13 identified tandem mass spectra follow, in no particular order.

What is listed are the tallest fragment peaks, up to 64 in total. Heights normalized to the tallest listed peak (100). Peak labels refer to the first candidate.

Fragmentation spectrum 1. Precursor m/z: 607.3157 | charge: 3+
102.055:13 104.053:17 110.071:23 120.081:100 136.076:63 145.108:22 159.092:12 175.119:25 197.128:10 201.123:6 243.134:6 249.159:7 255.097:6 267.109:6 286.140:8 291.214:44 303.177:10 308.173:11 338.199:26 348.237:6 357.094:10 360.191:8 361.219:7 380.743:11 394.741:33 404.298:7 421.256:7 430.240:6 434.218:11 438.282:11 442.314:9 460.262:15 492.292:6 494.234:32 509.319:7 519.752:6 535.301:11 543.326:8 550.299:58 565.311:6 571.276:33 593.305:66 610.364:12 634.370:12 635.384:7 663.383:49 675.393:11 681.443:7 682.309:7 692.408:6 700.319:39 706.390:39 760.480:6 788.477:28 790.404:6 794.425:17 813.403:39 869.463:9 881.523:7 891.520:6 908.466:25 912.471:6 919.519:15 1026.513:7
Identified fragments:
| m/z | ion |
|---|---|
| 175.119 | y1+ |
| 303.177 | y2+ |
| 434.218 | y3+ |
| 571.276 | y4+ |
| 286.140 | y4++ |
| 700.319 | y5+ |
| 813.403 | y6+ |
| 912.471 | y7+ |
| 1026.513 | y8+ |
| 308.173 | b1+ |
| 421.256 | b2+ |
| 550.299 | b3+ |
| 663.383 | b4+ |
| 794.425 | b5+ |
| 908.466 | b6+ |
| 682.309 | y5-H2O+ |
| 635.384 | a4+ |
| 102.055 | Imm-E |
| 104.053 | Imm-M |
| 110.071 | Imm-H |
| 136.076 | Imm-Y |
| 145.108 | intact tag |
Match: [iTRAQ4plex]-YLEIMNVIEHMQR
Assignment confidence: 99%
Alternative assignments: none

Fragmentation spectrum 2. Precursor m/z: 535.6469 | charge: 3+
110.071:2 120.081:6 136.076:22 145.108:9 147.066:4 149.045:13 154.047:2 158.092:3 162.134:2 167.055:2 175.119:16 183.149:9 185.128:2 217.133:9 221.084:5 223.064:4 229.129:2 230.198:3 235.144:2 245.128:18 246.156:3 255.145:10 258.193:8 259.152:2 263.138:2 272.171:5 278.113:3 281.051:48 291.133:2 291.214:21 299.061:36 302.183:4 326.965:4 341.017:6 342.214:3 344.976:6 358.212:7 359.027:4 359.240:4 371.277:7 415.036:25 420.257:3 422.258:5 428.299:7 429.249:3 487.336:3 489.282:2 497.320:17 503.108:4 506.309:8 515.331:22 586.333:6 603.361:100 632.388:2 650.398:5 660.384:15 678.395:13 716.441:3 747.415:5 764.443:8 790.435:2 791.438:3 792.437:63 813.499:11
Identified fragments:
| m/z | ion |
|---|---|
| 175.119 | y1+ |
| 246.156 | y2+ |
| 359.240 | y3+ |
| 506.309 | y4+ |
| 603.361 | y5+ |
| 302.183 | y5++ |
| 716.441 | y6+ |
| 813.499 | y7+ |
| 258.193 | b1+ |
| 371.277 | b2+ |
| 428.299 | b3+ |
| 515.331 | b4+ |
| 678.395 | b5+ |
| 792.437 | b6+ |
| 158.092 | y1-NH3+ |
| 229.129 | y2-NH3+ |
| 342.214 | y3-NH3+ |
| 489.282 | y4-NH3+ |
| 586.333 | y5-NH3+ |
| 497.320 | b4-H2O+ |
| 660.384 | b5-H2O+ |
| 230.198 | a1+ |
| 487.336 | a4+ |
| 650.398 | a5+ |
| 764.443 | a6+ |
| 185.128 | int LA |
| 217.133 | int PF-CO |
| 245.128 | int PF |
| 278.113 | int YN |
| 358.212 | int LPF |
| 429.249 | int PFLA |
| 120.081 | Imm-F |
| 136.076 | Imm-Y |
| 145.108 | intact tag |
Match: [iTRAQ4plex]-LIGSYNPLPFLAR
Assignment confidence: 99%
Alternative assignments: none

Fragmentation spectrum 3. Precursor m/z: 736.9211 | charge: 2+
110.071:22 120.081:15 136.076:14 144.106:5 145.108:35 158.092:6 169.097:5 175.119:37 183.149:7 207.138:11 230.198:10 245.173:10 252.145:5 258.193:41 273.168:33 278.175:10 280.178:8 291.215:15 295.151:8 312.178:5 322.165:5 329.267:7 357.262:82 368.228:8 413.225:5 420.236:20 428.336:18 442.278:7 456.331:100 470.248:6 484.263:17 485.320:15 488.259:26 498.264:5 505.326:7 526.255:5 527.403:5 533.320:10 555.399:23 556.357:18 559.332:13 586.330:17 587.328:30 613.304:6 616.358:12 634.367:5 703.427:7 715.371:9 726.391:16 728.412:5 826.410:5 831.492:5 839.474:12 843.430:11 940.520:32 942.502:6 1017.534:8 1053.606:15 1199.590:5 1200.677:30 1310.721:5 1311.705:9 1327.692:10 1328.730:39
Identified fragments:
| m/z | ion |
|---|---|
| 175.119 | y1+ |
| 312.178 | y2+ |
| 413.225 | y3+ |
| 484.263 | y4+ |
| 613.304 | y5+ |
| 726.391 | y6+ |
| 839.474 | y7+ |
| 940.520 | y8+ |
| 1053.606 | y9+ |
| 1200.677 | y10+ |
| 273.168 | b1+ |
| 420.236 | b2+ |
| 533.320 | b3+ |
| 634.367 | b4+ |
| 158.092 | y1-NH3+ |
| 295.151 | y2-NH3+ |
| 616.358 | b4-H2O+ |
| 245.173 | a1+ |
| 505.326 | a3+ |
| 728.412 | prec-NH3++ |
| 110.071 | Imm-H |
| 120.081 | Imm-F |
| 145.108 | intact tag |
Match: [iTRAQ4plex]-QFITILEATHR
Assignment confidence: 99%
Alternative assignments: none

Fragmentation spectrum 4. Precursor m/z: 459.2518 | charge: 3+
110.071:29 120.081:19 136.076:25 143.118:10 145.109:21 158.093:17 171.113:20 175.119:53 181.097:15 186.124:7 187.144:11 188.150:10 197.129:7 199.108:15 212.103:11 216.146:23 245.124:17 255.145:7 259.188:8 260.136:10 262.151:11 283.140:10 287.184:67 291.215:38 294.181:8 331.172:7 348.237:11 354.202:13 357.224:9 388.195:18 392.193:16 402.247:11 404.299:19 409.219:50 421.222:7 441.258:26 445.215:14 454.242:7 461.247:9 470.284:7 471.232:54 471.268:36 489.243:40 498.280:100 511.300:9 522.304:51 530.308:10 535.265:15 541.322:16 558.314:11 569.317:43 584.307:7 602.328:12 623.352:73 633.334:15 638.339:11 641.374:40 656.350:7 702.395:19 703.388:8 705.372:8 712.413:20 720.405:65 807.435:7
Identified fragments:
| m/z | ion |
|---|---|
| 175.119 | y1+ |
| 262.151 | y2+ |
| 409.219 | y3+ |
| 522.304 | y4+ |
| 623.352 | y5+ |
| 720.405 | y6+ |
| 807.435 | y7+ |
| 216.146 | b1+ |
| 287.184 | b2+ |
| 441.258 | b4+ |
| 498.280 | b5+ |
| 569.317 | b6+ |
| 656.350 | b7+ |
| 158.093 | y1-NH3+ |
| 245.124 | y2-NH3+ |
| 392.193 | y3-NH3+ |
| 702.395 | y6-H2O+ |
| 638.339 | b7-H2O+ |
| 188.150 | a1+ |
| 259.188 | a2+ |
| 470.284 | a5+ |
| 541.322 | a6+ |
| 171.113 | int PT-CO |
| 181.097 | int PT-H2O |
| 199.108 | int PT |
| 212.103 | int PGG |
| 283.140 | int APGG |
| 120.081 | Imm-F |
| 145.109 | intact tag |
Match: [iTRAQ4plex]-AAPGGASPTIFSR
Assignment confidence: 99%
Alternative assignments: none

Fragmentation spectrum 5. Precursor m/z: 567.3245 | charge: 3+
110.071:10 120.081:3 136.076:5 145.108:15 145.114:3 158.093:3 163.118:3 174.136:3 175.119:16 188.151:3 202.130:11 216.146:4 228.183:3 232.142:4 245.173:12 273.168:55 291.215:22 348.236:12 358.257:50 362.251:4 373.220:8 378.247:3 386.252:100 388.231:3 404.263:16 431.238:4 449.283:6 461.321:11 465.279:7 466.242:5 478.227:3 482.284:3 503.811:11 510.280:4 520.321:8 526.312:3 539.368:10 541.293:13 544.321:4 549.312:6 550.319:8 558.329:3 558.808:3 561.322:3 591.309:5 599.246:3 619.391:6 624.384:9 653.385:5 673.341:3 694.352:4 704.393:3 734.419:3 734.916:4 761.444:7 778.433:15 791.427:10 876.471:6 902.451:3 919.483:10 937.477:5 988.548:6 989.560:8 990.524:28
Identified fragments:
| m/z | ion |
|---|---|
| 291.215 | y1+ |
| 362.251 | y2+ |
| 449.283 | y3+ |
| 520.321 | y4+ |
| 619.391 | y5+ |
| 734.419 | y6+ |
| 503.811 | y7++ |
| 561.322 | y8++ |
| 653.385 | y10++ |
| 734.916 | y11++ |
| 232.142 | b1+ |
| 466.242 | b3+ |
| 694.352 | b5+ |
| 541.293 | b7++ |
| 136.076 | Imm-Y |
| 145.108 | intact tag |
Match: [iTRAQ4plex]-SYALDK[iTRAQ4plex]DVASAK[iTRAQ4plex]
Assignment confidence: 99%
Alternative assignments: none

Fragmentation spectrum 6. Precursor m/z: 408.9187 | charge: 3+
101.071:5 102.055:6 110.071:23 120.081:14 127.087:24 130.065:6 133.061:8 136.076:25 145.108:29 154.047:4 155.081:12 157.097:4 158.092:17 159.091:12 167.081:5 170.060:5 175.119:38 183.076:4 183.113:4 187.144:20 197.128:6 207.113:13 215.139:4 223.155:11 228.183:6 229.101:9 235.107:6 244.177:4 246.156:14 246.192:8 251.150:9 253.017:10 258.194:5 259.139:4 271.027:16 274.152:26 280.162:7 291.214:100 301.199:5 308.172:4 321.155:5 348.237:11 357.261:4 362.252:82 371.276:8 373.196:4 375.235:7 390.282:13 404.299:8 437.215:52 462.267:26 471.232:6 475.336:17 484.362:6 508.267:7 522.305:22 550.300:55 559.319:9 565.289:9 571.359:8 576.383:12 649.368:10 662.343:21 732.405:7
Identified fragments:
| m/z | ion |
|---|---|
| 291.214 | y1+ |
| 362.252 | y2+ |
| 475.336 | y3+ |
| 576.383 | y4+ |
| 274.152 | b1+ |
| 437.215 | b2+ |
| 550.300 | b3+ |
| 649.368 | b4+ |
| 732.405 | b5-H2O+ |
| 246.156 | a1+ |
| 522.305 | a3+ |
| 187.144 | int TL-CO |
| 197.128 | int TL-H2O |
| 215.139 | int TL |
| 102.055 | Imm-E |
| 136.076 | Imm-Y |
| 145.108 | intact tag |
Match: [iTRAQ4plex]-EYLVTLAK[iTRAQ4plex]
Assignment confidence: 99%
Alternative assignments: none

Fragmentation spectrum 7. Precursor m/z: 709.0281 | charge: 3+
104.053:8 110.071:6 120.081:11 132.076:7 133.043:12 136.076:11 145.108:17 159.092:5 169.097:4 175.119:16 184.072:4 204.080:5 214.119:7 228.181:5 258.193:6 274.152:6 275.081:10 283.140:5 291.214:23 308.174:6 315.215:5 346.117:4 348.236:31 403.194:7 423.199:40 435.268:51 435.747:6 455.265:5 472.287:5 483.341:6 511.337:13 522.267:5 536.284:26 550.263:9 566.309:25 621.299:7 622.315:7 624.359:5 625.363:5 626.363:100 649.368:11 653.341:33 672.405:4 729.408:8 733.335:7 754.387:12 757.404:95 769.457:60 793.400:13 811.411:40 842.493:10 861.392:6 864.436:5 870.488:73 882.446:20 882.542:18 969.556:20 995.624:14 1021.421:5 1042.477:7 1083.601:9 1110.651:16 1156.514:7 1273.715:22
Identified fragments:
| m/z | ion |
|---|---|
| 291.214 | y1+ |
| 348.236 | y2+ |
| 435.268 | y3+ |
| 566.309 | y4+ |
| 653.341 | y5+ |
| 754.387 | y6+ |
| 811.411 | y7+ |
| 882.446 | y8+ |
| 1042.477 | y9+ |
| 1156.514 | y10+ |
| 258.193 | b1+ |
| 315.215 | b2+ |
| 511.337 | b4+ |
| 626.363 | b5+ |
| 757.404 | b6+ |
| 870.488 | b7+ |
| 969.556 | b8+ |
| 1083.601 | b9+ |
| 793.400 | y7-H2O+ |
| 864.436 | y8-H2O+ |
| 483.341 | a4+ |
| 729.408 | a6+ |
| 842.493 | a7+ |
| 214.119 | int VN |
| 275.081 | int NC[Carbamidomethyl] |
| 346.117 | int NC[Carbamidomethyl]A |
| 104.053 | Imm-M |
| 133.043 | Imm-C(cam) |
| 145.108 | intact tag |
Match: [iTRAQ4plex]-LGPVDMLVNC[Carbamidomethyl]AGTSMSGK[iTRAQ4plex]
Assignment confidence: 99%
Alternative assignments: none

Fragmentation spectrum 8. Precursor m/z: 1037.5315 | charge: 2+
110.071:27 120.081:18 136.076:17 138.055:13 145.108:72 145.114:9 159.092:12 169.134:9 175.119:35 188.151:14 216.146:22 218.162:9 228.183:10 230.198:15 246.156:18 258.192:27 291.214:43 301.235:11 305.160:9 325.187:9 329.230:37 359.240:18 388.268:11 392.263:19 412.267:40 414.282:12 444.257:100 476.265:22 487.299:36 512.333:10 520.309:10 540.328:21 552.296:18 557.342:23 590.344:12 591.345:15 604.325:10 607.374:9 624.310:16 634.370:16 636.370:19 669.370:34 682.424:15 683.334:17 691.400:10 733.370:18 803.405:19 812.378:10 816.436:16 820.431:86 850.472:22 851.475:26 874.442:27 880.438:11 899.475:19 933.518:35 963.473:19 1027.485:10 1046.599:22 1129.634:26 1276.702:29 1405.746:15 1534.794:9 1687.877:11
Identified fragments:
| m/z | ion |
|---|---|
| 291.214 | y1+ |
| 392.263 | y2+ |
| 552.296 | y3+ |
| 683.334 | y4+ |
| 812.378 | y5+ |
| 216.146 | b1+ |
| 329.230 | b2+ |
| 444.257 | b3+ |
| 557.342 | b4+ |
| 933.518 | b7+ |
| 188.151 | a1+ |
| 301.235 | a2+ |
| 120.081 | Imm-F |
| 145.108 | intact tag |
Match: [iTRAQ4plex]-ALDLFTQDTLEMC[Carbamidomethyl]TK[iTRAQ4plex]
Assignment confidence: 90%
Alternative assignments: none

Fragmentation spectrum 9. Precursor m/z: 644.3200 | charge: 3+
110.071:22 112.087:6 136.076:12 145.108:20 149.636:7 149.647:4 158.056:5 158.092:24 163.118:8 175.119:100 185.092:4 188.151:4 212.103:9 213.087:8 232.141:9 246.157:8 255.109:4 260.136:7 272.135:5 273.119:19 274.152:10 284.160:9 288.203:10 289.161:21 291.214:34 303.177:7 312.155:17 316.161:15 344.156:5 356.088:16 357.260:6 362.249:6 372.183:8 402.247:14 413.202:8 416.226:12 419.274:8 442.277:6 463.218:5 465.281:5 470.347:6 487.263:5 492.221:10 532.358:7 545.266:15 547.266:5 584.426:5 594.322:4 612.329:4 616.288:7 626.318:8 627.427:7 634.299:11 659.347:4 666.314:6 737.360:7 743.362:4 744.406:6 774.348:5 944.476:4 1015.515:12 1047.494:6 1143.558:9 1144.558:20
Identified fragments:
| m/z | ion |
|---|---|
| 291.214 | y1+ |
| 419.274 | y2+ |
| 532.358 | y3+ |
| 547.266 | b3+ |
| 634.299 | b4+ |
| 492.221 | b7++ |
| 402.247 | y2-NH3+ |
| 1143.558 | y9-NH3+ |
| 616.288 | b4-H2O+ |
| 110.071 | Imm-H |
| 145.108 | intact tag |
Match: [iTRAQ4plex]-LC[Carbamidomethyl]ESHPDATEDLQK[iTRAQ4plex]
Assignment confidence: 90%
Alternative assignments: none

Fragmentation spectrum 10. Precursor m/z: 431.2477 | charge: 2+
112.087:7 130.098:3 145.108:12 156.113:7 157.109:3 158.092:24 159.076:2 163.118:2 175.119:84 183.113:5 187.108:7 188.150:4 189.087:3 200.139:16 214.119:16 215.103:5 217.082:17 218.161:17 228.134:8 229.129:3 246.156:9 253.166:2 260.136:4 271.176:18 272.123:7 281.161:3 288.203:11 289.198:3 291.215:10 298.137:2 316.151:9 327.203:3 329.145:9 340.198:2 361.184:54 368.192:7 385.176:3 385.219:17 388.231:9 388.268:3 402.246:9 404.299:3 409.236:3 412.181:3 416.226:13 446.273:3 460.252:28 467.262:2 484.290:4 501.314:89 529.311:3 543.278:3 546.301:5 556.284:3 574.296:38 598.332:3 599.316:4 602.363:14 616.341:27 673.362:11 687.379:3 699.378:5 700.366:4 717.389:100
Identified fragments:
| m/z | ion |
|---|---|
| 175.119 | y1+ |
| 246.156 | y2+ |
| 446.273 | y4+ |
| 602.363 | y6+ |
| 260.136 | b1+ |
| 416.226 | b3+ |
| 529.311 | b4+ |
| 616.341 | b5+ |
| 687.379 | b6+ |
| 157.109 | y1-H2O+ |
| 158.092 | y1-NH3+ |
| 229.129 | y2-NH3+ |
| 598.332 | b5-H2O+ |
| 388.231 | a3+ |
| 501.314 | a4+ |
| 112.087 | Imm-R-NH3 |
| 145.108 | intact tag |
Match: [iTRAQ4plex]-DGVISAR
Assignment confidence: 95%
Alternative assignments: none

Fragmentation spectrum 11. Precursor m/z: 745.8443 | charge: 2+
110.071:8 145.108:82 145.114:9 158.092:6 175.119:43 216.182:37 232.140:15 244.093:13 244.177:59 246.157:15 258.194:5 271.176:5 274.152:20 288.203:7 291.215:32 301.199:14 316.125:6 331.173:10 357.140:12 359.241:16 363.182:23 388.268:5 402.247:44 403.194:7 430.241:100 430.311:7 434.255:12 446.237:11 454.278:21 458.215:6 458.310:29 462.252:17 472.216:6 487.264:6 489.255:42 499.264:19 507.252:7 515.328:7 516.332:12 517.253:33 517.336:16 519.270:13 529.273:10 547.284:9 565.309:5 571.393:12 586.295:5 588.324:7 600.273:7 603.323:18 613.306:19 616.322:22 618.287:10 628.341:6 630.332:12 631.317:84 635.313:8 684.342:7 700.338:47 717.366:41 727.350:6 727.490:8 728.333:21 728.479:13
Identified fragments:
| m/z | ion |
|---|---|
| 291.215 | y1+ |
| 454.278 | y2+ |
| 232.140 | b1+ |
| 565.309 | y3-H2O+ |
| 145.108 | intact tag |
Match: [iTRAQ4plex]-SEC[Carbamidomethyl]NSWEYK[iTRAQ4plex]
Assignment confidence: 90%
Alternative assignments: none

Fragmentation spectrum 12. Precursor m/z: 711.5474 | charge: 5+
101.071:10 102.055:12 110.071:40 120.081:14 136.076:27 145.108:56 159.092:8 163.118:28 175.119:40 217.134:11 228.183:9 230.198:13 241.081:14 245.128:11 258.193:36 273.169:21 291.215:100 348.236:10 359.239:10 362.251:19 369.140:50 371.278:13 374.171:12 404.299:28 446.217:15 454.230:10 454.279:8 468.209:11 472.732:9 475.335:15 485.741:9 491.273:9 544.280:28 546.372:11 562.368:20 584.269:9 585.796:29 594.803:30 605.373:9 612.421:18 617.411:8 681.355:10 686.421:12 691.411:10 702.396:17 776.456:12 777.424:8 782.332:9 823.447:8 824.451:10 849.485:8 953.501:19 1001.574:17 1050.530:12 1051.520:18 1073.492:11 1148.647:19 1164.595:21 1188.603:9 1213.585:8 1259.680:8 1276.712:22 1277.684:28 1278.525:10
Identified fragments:
| m/z | ion |
|---|---|
| 291.215 | y1+ |
| 404.299 | y2+ |
| 475.335 | y3+ |
| 546.372 | y4+ |
| 617.411 | y5+ |
| 446.217 | b7++ |
| 544.280 | b9++ |
| 1188.603 | b10+ |
| 594.803 | b10++ |
| 485.741 | b8-H2O++ |
| 585.796 | b10-H2O++ |
| 374.171 | int PFE |
| 101.071 | Imm-Q |
| 102.055 | Imm-E |
| 120.081 | Imm-F |
| 145.108 | intact tag |
Match: [iTRAQ4plex]-SSGREETPVTPFEESTEEEREQEEAAALK[iTRAQ4plex]
Assignment confidence: 90%
Alternative assignments: none

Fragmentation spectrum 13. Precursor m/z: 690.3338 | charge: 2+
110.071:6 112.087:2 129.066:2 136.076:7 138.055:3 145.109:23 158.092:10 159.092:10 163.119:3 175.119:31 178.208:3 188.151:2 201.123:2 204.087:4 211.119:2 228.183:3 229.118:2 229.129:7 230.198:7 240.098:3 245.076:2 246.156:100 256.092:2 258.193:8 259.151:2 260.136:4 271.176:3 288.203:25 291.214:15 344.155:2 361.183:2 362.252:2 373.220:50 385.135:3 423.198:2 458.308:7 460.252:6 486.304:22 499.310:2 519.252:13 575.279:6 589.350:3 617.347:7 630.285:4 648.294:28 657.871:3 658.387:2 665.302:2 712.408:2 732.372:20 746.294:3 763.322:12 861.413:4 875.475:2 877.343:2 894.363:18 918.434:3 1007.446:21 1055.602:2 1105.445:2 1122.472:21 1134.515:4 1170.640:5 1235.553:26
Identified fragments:
| m/z | ion |
|---|---|
| 175.119 | y1+ |
| 246.156 | y2+ |
| 361.183 | y3+ |
| 519.252 | y5+ |
| 648.294 | y6+ |
| 763.322 | y7+ |
| 894.363 | y8+ |
| 1007.446 | y9+ |
| 1122.472 | y10+ |
| 258.193 | b1+ |
| 373.220 | b2+ |
| 486.304 | b3+ |
| 617.347 | b4+ |
| 732.372 | b5+ |
| 861.413 | b6+ |
| 918.434 | b7+ |
| 1134.515 | b9+ |
| 158.092 | y1-NH3+ |
| 229.129 | y2-NH3+ |
| 344.155 | y3-NH3+ |
| 630.285 | y6-H2O+ |
| 746.294 | y7-NH3+ |
| 877.343 | y8-NH3+ |
| 1105.445 | y10-NH3+ |
| 230.198 | a1+ |
| 458.308 | a3+ |
| 589.350 | a4+ |
| 201.123 | int DL-CO |
| 229.118 | int DL |
| 245.076 | int DE |
| 112.087 | Imm-R-NH3 |
| 145.109 | intact tag |
Match: [iTRAQ4plex]-LDLMDEGTDAR
Assignment confidence: 99%
Alternative assignments: none

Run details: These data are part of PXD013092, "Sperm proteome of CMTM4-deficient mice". The specimen is from Mus musculus. Sample conditions: material: sperm; itraq mix: Cmtm4 knockout and wild type. Proteins were cut into peptides with trypsin. Instrument: Q Exactive.